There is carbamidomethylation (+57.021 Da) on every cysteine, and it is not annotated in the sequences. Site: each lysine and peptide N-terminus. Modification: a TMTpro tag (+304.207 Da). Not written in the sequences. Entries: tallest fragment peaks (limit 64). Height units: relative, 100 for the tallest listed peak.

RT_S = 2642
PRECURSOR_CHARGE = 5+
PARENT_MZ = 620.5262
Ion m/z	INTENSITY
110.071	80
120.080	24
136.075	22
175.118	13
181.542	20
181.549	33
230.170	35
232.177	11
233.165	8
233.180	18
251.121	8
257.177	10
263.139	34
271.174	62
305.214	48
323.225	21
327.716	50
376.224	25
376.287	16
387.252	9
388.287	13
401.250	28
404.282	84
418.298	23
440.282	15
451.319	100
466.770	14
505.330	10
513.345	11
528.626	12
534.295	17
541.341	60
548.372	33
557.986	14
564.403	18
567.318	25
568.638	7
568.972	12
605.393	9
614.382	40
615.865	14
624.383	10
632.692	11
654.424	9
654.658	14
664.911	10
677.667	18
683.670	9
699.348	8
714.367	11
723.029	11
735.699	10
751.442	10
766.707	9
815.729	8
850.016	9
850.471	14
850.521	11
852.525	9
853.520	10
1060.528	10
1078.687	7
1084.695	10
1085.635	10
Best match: VHLFMAGGYDDRIPENVEHYK
Conf.: very strong, 99%
Modifications: only the fixed ones
Molecular formula: C128[13C]14H214N32[15N]4O39S
Error: +0.2 ppm
Intensity explained: 56%
Backbone bonds with an ion: 11 of 20
Protein: Alpha-1,3/1,6-mannosyltransferase ALG2 (Alg2, Q9DBE8)
Protein's organism: Mus musculus
Measured neutral mass: 3097.595 Da
Stretches of unproven order: G7-D10, D11-N16, V17-E18
Annotated peaks:
| m/z | ion |
|---|---|
| 110.071 | imm H |
| 120.080 | imm F |
| 136.075 | imm Y |
| 271.174 | b2++ |
| 305.214 | whole tag |
| 327.716 | b3++ |
| 376.224 | y3++ |
| 376.287 | a1 |
| 401.250 | b4++ |
| 404.282 | b1 |
| 451.319 | y1 |
| 466.770 | b5++ |
| 513.345 | a2 |
| 541.341 | b2 |
| 568.638 | y11+++ |
| 568.972 | y11+++ M+1 |
| 614.382 | y2 |
| 654.424 | b3 |
| 699.348 | y15+++ |
| 723.029 | y16+++ |
| 751.442 | y3 |
| 766.707 | y17+++ |
| 815.729 | y18+++ |
| 1060.528 | b16++ |

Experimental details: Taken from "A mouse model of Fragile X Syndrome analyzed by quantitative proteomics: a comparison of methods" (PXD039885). In terms of species, the sample is from Mus musculus. Sample conditions: material: cerebellum; tmt mix: wild type and Fmr1 knockout. For digestion, trypsin was used. Instrument: Orbitrap Eclipse (fragmentation by HCD).